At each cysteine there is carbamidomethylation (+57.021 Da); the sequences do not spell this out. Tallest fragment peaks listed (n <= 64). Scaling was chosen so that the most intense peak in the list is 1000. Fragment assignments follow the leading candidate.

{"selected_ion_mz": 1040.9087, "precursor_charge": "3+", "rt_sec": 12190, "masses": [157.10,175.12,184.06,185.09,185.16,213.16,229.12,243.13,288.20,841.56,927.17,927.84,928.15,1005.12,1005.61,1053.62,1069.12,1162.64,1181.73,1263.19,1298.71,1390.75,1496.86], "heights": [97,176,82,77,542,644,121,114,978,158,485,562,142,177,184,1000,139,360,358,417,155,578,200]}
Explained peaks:
175.12,y1
288.20,y2
841.56,y7
1053.62,y9
1181.73,y10
1496.86,y13
1069.12,y19^2+
927.17,y26^3+
213.16,b2
185.16,a2
157.10,internal PS-CO
185.09,internal PS
229.12,internal ID
243.13,internal LE
Hits: {"VLEPSASNGEEALTLIDSLKPDIVLLDIR": 0.90}
Modified residues: none; Mass error: +2.5 ppm; Share of listed intensity explained: 66%; Bond coverage: 9 of 28; From protein: Positive alginate biosynthesis regulatory protein (algR, P26275); Protein's organism: Pseudomonas aeruginosa; Neutral mass: 3119.704 Da; Order taken from the database: V1-L2, P4-E10, E11-I16, D17-L19, P21-D22, I23-D27

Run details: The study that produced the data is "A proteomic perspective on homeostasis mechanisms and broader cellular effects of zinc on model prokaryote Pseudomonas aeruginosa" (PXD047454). Species sampled: Pseudomonas aeruginosa PAO1. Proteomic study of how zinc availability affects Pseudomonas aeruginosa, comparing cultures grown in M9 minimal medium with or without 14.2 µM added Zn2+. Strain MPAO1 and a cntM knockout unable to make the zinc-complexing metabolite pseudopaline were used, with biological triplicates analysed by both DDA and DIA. Recorded for this sample: material: cells; medium: M9 minimal medium; time: 16 h (mid-log phase). The proteins had been digested by trypsin. Tandem mass spectra were obtained on Q Exactive.